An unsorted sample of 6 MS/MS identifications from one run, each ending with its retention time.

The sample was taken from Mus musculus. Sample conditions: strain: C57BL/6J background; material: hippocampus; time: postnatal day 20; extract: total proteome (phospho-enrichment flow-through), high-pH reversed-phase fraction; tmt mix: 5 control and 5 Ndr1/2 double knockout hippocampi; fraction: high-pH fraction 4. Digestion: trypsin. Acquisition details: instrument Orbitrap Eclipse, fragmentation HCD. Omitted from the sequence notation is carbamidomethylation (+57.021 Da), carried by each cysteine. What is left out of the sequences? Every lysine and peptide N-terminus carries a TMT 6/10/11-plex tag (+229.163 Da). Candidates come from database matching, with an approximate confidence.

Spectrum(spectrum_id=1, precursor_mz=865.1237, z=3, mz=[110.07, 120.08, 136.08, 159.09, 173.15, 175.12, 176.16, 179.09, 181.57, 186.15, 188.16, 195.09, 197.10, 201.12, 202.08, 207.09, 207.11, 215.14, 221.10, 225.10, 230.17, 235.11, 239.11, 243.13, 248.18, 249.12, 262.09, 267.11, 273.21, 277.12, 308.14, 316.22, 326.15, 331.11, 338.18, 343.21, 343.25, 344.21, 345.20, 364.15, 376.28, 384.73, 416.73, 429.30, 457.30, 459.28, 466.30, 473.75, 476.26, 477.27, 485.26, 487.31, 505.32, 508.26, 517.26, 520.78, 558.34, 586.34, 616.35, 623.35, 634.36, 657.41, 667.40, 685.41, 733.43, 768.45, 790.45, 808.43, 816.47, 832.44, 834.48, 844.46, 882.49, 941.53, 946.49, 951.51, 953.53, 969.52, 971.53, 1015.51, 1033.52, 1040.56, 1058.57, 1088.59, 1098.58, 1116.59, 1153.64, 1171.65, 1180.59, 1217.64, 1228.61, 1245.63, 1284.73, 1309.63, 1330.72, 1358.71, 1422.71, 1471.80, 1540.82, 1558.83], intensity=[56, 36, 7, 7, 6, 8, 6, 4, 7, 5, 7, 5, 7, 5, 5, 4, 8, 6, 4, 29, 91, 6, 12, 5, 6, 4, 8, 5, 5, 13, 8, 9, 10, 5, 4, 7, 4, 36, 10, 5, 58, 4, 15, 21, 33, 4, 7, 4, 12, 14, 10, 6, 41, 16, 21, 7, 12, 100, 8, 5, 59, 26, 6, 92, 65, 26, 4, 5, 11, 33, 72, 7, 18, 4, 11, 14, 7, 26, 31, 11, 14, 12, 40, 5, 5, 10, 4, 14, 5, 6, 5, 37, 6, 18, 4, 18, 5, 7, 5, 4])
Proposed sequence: NIEVM[Oxidation]NSFELLSHTVEEK
Conf.: confident, 99%
Competing matches: none close
Matched peaks: {"110.07": "immonium H", "120.08": "immonium F", "197.10": "internal-SH-CO", "201.12": "internal-LS", "202.08": "internal-NS", "207.09": "internal-SH-H2O", "207.11": "internal-SF-CO", "215.14": "internal-IE-CO", "221.10": "internal-HT-H2O", "225.10": "internal-SH", "230.17": "tag ion", "235.11": "internal-SF", "239.11": "internal-HT", "243.13": "internal-IE", "249.12": "internal-FE-CO", "262.09": "internal-M[Oxidation]N", "277.12": "internal-FE", "308.14": "internal-SHT-H2O", "316.22": "a1", "326.15": "internal-SHT", "338.18": "internal-LSH", "344.21": "b1", "364.15": "internal-SFE", "376.28": "y1", "429.30": "a2", "457.30": "b2", "477.27": "y6-H2O++", "487.31": "y2-H2O", "505.32": "y2", "520.78": "y7-H2O++", "558.34": "a3", "586.34": "b3", "616.35": "y3-H2O", "634.36": "y3", "657.41": "a4", "667.40": "b4-H2O", "685.41": "b4", "733.43": "y4", "768.45": "b5-CH4SO", "816.47": "y5-H2O", "832.44": "b5", "834.48": "y5", "882.49": "b6-CH4SO", "946.49": "b6", "953.53": "y6-H2O", "969.52": "b7-CH4SO", "971.53": "y6", "1015.51": "b7-H2O", "1033.52": "b7", "1040.56": "y7-H2O", "1058.57": "y7", "1116.59": "b8-CH4SO", "1153.64": "y8-H2O", "1171.65": "y8", "1180.59": "b8", "1245.63": "b9-CH4SO", "1284.73": "y9", "1309.63": "b9", "1358.71": "b10-CH4SO", "1422.71": "b10", "1471.80": "b11-CH4SO", "1558.83": "b12-CH4SO"}
Eluted at 122.1 min

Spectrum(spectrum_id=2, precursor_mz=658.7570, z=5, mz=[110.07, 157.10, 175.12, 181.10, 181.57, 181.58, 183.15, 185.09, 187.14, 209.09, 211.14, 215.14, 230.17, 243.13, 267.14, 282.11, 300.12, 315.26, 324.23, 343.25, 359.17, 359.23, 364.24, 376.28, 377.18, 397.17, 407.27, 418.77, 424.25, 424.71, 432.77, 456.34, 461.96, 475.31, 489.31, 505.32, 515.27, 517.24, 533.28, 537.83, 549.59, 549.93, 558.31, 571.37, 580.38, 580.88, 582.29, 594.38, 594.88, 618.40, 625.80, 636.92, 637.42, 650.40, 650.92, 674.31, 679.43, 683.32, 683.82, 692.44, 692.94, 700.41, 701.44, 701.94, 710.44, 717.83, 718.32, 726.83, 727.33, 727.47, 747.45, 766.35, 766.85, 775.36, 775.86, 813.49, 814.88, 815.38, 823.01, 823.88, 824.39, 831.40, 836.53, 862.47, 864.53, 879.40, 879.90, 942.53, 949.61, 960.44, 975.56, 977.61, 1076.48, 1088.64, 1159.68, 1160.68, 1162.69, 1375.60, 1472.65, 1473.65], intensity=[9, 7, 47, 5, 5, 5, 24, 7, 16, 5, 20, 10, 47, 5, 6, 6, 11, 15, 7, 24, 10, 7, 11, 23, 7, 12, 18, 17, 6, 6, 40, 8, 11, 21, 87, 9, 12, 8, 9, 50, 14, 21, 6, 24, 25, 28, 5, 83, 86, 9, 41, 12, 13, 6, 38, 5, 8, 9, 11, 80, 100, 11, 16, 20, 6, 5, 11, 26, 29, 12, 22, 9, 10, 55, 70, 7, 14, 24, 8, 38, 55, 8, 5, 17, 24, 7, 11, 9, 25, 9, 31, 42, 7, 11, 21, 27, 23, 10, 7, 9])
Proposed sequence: LRVEHLPLLTIEPPSDSSVELSDRSDR
Conf.: confident, 99%
Competing matches: none close
Matched peaks: {"110.07": "immonium H", "157.10": "internal-PS-CO", "175.12": "y1", "183.15": "internal-LP-CO", "185.09": "internal-PS", "187.14": "internal-LT-CO", "211.14": "internal-LP", "215.14": "internal-LT", "230.17": "tag ion", "243.13": "internal-IE", "267.14": "y4++", "282.11": "internal-PSD-H2O", "300.12": "internal-PSD", "315.26": "a1", "324.23": "internal-LPL", "343.25": "b1", "359.17": "y3-H2O", "364.24": "b4++", "377.18": "y3", "397.17": "internal-PPSD", "424.25": "b5-NH3++", "424.71": "y7++", "432.77": "b5++", "489.31": "b6++", "515.27": "y4-H2O", "517.24": "y14+++", "533.28": "y4", "537.83": "b7++", "549.59": "y15+++", "549.93": "y15+++ isotope", "582.29": "y10++", "594.38": "b8++", "594.88": "b8++ isotope", "625.80": "y11++", "650.92": "b9++", "674.31": "y12-H2O++", "683.32": "y12++", "683.82": "y12++ isotope", "692.44": "b10-H2O++", "692.94": "b10-H2O++ isotope", "701.44": "b10++", "701.94": "b10++ isotope", "710.44": "b4-NH3", "717.83": "y13-H2O++", "718.32": "y6-NH3", "726.83": "y13++", "727.33": "y13++ isotope", "727.47": "b4", "766.35": "y14-H2O++", "766.85": "y14-H2O++ isotope", "775.36": "y14++", "775.86": "y14++ isotope", "814.88": "y15-H2O++", "815.38": "y15-NH3++", "823.88": "y15++", "824.39": "y15++ isotope", "831.40": "y7-NH3", "836.53": "a5", "864.53": "b5", "879.40": "y16-H2O++", "879.90": "y16-H2O++ isotope", "949.61": "a6", "960.44": "y8-NH3", "977.61": "b6"}
Likely interfering peptide: ILDELEK (2+, m/z 659.40): y1 376.28, b2 456.34, y2 505.32, b3 571.37, y3 618.40, b4 700.41, y4 747.45, b5 813.49, y5 862.47, b6 942.53, y6 975.56
Eluted at 103.4 min

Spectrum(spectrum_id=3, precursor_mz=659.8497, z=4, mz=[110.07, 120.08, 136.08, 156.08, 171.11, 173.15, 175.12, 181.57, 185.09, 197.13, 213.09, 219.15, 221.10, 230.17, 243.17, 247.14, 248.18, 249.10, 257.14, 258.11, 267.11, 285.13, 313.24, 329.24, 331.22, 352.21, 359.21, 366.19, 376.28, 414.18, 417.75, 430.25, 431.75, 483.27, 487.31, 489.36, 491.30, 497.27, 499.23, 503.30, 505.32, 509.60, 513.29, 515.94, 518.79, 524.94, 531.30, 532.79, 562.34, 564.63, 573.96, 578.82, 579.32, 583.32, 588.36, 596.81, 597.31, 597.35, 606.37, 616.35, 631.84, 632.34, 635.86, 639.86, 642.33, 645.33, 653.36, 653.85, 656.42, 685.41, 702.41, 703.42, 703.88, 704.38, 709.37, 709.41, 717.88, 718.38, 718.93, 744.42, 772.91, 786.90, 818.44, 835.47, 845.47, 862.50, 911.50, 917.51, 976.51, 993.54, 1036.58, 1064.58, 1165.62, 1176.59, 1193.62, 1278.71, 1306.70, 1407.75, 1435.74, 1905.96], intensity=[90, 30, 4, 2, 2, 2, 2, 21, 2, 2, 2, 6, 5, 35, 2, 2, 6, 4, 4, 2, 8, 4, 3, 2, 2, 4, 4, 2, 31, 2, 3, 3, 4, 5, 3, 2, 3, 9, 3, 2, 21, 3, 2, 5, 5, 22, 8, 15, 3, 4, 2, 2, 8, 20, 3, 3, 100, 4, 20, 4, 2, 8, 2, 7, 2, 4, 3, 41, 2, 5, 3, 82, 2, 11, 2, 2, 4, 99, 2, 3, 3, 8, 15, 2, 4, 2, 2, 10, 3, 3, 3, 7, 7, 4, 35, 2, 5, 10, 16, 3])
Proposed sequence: VREFTMAEIEHFVDPTEK
Conf.: confident, 99%
Competing matches: none close
Matched peaks: {"110.07": "immonium H", "120.08": "immonium F", "185.09": "internal-DP-CO", "213.09": "internal-DP", "219.15": "internal-FV-CO", "230.17": "tag ion", "243.17": "b2++", "247.14": "internal-FV", "249.10": "internal-EH-H2O", "257.14": "internal-HF-CO", "267.11": "internal-EH", "285.13": "internal-HF", "329.24": "b1", "352.21": "y4++", "376.28": "y1", "414.18": "internal-EHF", "431.75": "b5++", "487.31": "y2-H2O", "497.27": "b6++", "499.23": "internal-HFVD", "505.32": "y2", "524.94": "b11+++", "532.79": "b7++", "573.96": "b12+++", "588.36": "y3-H2O", "597.31": "b8++", "597.35": "b3-NH3", "606.37": "y3", "645.33": "b14+++", "653.85": "b9++", "685.41": "y4-H2O", "703.42": "y4", "709.37": "b10-H2O++", "718.38": "b10++", "744.42": "b4-NH3", "786.90": "b11++", "818.44": "y5", "845.47": "b5-NH3", "862.50": "b5", "917.51": "y6", "976.51": "b6-NH3", "993.54": "b6", "1036.58": "a7", "1064.58": "b7", "1176.59": "b8-NH3", "1193.62": "b8", "1306.70": "b9", "1407.75": "a10", "1435.74": "b10"}
Likely interfering peptide: VDRTLVEDLFADK (3+, m/z 660.38): y2 491.30, y3 562.34, y4 709.41, y8 1165.62, y9 1278.71
Eluted at 128.8 min

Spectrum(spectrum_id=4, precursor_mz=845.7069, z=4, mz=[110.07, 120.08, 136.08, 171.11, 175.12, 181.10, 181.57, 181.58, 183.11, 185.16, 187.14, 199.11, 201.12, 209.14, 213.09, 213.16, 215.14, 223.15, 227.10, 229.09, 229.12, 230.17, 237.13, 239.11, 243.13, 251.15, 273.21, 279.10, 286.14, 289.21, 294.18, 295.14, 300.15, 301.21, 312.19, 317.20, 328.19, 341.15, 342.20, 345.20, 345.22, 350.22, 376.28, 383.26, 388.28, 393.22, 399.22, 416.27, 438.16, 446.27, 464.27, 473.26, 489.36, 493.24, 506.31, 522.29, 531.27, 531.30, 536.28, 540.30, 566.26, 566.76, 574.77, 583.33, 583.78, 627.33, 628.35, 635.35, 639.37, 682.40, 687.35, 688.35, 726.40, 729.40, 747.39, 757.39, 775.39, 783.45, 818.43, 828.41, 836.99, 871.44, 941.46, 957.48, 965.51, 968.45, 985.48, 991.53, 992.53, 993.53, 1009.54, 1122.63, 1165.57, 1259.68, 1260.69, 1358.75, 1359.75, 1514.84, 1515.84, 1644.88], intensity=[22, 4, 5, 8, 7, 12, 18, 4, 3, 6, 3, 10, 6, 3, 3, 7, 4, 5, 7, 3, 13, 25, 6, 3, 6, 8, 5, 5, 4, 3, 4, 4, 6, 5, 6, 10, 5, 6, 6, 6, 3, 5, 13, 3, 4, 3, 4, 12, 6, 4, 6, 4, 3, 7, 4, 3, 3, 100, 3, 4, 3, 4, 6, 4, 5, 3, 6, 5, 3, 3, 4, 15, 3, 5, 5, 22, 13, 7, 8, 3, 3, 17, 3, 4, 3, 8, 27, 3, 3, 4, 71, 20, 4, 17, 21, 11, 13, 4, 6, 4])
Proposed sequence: SVDPENNPTLVEVLEGVVHLPETVHTAVR
Conf.: confident, 99%
Competing matches: none close
Matched peaks: {"110.07": "immonium H", "171.11": "internal-AV", "175.12": "y1", "181.10": "internal-PT-H2O", "183.11": "internal-TV-H2O", "185.16": "internal-LV-CO", "187.14": "internal-TL-CO", "199.11": "internal-PT", "201.12": "internal-TV", "209.14": "internal-VH-CO", "213.09": "internal-DP", "213.16": "internal-LV", "215.14": "internal-TL", "223.15": "internal-HL-CO", "227.10": "internal-PE", "229.09": "internal-NN", "229.12": "internal-VE", "230.17": "tag ion", "237.13": "internal-VH", "239.11": "internal-HT", "243.13": "internal-LE", "251.15": "internal-HL", "286.14": "internal-EGV", "289.21": "a1", "294.18": "internal-PTL-H2O", "300.15": "internal-LEG", "312.19": "internal-PTL", "317.20": "b1", "328.19": "internal-VEV", "341.15": "internal-PEN", "342.20": "internal-LVE", "345.22": "y3", "350.22": "internal-VHL", "388.28": "a2", "393.22": "internal-GVVH", "399.22": "internal-VLEG", "416.27": "b2", "446.27": "y4", "531.30": "b3", "540.30": "internal-PTLVE", "583.33": "y5", "628.35": "b4", "639.37": "internal-PTLVEV", "682.40": "y6", "729.40": "a5", "757.39": "b5", "783.45": "y7", "871.44": "b6", "957.48": "a7", "968.45": "b7-NH3", "985.48": "b7", "991.53": "y9-H2O", "992.53": "y9-H2O isotope", "1009.54": "y9", "1122.63": "y10", "1165.57": "b9-H2O", "1259.68": "y11", "1260.69": "y11 isotope", "1358.75": "y12", "1359.75": "y12 isotope", "1514.84": "y14", "1515.84": "y14 isotope"}
Eluted at 157.2 min

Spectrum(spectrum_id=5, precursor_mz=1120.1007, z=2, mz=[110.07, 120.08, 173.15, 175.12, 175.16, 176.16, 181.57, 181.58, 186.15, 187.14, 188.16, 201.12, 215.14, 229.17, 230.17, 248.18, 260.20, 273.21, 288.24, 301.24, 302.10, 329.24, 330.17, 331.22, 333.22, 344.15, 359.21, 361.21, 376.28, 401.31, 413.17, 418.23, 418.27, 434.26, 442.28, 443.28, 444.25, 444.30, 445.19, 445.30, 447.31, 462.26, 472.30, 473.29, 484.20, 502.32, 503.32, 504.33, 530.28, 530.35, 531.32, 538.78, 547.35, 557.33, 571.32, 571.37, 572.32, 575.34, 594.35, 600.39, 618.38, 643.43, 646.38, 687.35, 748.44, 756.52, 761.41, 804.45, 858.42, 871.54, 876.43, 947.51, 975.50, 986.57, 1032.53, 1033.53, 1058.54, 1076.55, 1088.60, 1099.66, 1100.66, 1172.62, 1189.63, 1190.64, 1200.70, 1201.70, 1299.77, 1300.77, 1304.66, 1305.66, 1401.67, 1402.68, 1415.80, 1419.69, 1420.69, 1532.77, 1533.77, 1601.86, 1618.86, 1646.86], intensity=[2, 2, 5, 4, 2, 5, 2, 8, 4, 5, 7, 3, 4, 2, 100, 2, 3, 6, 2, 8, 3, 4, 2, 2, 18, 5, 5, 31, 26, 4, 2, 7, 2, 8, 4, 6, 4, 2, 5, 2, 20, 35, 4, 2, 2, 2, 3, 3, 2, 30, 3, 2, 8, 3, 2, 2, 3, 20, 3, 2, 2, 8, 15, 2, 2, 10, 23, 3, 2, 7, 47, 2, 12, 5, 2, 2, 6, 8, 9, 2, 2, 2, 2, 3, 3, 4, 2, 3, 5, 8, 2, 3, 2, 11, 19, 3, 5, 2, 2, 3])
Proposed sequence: MTLADDVTLDDLIM[Oxidation]AK
Conf.: confident, 99%
Competing matches: none close
Matched peaks: {"187.14": "internal-TL-CO", "201.12": "internal-VT", "215.14": "internal-TL", "230.17": "tag ion", "302.10": "internal-ADD", "330.17": "internal-TLD", "333.22": "a1", "344.15": "internal-LDD", "361.21": "b1", "376.28": "y1", "434.26": "a2", "444.25": "b2-H2O", "445.19": "internal-TLDD", "447.31": "y2", "462.26": "b2", "530.35": "y3-CH4SO", "547.35": "a3", "557.33": "b3-H2O", "575.34": "b3", "594.35": "y3", "618.38": "a4", "643.43": "y4-CH4SO", "646.38": "b4", "756.52": "y5-CH4SO", "761.41": "b5", "858.42": "b6-H2O", "871.54": "y6-CH4SO", "876.43": "b6", "947.51": "a7", "975.50": "b7", "986.57": "y7-CH4SO", "1058.54": "b8-H2O", "1076.55": "b8", "1099.66": "y8-CH4SO", "1100.66": "y8-CH4SO isotope", "1189.63": "b9", "1190.64": "b9 isotope", "1200.70": "y9-CH4SO", "1201.70": "y9-CH4SO isotope", "1299.77": "y10-CH4SO", "1300.77": "y10-CH4SO isotope", "1304.66": "b10", "1401.67": "b11-H2O", "1402.68": "b11-H2O isotope", "1419.69": "b11", "1532.77": "b12", "1533.77": "b12 isotope", "1646.86": "y13-H2O"}
Eluted at 152.1 min

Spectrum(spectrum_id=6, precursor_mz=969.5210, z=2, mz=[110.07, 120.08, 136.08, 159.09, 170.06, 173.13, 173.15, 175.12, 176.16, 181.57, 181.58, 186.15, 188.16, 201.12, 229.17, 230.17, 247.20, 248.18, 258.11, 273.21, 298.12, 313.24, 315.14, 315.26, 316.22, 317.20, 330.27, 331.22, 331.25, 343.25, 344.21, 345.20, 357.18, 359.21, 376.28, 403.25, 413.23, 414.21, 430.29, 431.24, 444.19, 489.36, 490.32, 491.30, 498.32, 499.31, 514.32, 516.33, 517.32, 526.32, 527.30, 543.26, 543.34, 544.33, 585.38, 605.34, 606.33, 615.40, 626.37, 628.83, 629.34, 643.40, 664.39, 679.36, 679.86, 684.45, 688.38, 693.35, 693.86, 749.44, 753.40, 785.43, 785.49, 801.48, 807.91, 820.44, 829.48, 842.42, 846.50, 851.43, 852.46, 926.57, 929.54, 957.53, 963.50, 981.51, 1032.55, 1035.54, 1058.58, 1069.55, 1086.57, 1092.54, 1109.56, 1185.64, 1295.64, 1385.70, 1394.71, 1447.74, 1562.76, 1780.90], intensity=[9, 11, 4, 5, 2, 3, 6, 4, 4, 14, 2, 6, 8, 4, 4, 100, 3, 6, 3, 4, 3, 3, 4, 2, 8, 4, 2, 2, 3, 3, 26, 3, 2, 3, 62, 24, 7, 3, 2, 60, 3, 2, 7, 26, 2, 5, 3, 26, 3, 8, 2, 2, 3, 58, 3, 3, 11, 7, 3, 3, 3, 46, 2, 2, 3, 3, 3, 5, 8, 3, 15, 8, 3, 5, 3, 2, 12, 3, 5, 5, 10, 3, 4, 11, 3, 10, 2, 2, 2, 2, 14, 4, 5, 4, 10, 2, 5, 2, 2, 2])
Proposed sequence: NSIVWQEVFDDK
Conf.: confident, 99%
Competing matches: none close
Matched peaks: {"120.08": "immonium F", "159.09": "immonium W", "173.13": "internal-SI-CO", "201.12": "internal-SI", "230.17": "tag ion", "258.11": "internal-QE", "315.14": "internal-WQ", "316.22": "a1", "344.21": "b1", "357.18": "internal-QEV", "376.28": "y1", "403.25": "a2", "413.23": "b2-H2O", "414.21": "b2-NH3", "431.24": "b2", "444.19": "internal-WQE", "491.30": "y2", "516.33": "a3", "526.32": "b3-H2O", "527.30": "b3-NH3", "543.26": "internal-VWQE", "544.33": "b3", "606.33": "y3", "615.40": "a4", "626.37": "b4-NH3", "643.40": "b4", "753.40": "y4", "801.48": "a5", "829.48": "b5", "852.46": "y5", "929.54": "a6", "957.53": "b6", "963.50": "y6-H2O", "981.51": "y6", "1058.58": "a7", "1069.55": "b7-NH3", "1086.57": "b7", "1092.54": "y7-NH3", "1109.56": "y7", "1185.64": "b8", "1295.64": "y8", "1394.71": "y9", "1447.74": "b10", "1562.76": "b11"}
Likely interfering peptide: ELLVIELSDNPGVHEPGEPEFK (3+, m/z 969.52): b3 585.38, b4 684.45, y4 749.44, b6 926.57, y7 1032.55
Eluted at 127.6 min